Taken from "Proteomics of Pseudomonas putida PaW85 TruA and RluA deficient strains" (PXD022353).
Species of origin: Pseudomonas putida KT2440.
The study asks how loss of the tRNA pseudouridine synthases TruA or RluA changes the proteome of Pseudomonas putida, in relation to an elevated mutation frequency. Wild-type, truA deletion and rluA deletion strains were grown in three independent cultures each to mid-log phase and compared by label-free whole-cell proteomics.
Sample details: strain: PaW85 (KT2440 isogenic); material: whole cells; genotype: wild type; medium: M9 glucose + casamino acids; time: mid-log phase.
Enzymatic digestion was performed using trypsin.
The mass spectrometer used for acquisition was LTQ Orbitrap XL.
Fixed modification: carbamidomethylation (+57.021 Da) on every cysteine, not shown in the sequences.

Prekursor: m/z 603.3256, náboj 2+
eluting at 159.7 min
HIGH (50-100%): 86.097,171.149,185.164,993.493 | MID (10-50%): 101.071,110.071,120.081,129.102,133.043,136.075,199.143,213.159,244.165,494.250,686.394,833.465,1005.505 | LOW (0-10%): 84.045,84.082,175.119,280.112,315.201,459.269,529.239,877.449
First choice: IVCFNINGLR (high, 99%)
Modifications: only the fixed ones
Share of listed intensity explained: 61%
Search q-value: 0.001
Taxon: Pseudomonas putida
Stretches of unproven order: I1-V2, N5-I6, N7-L9
Peak assignments:
86.097,Imm-L/I
993.493,y8
185.164,a2
833.465,y7
120.081,Imm-F
133.043,Imm-C(cam)
686.394,y6
213.159,b2
459.269,y4
175.119,y1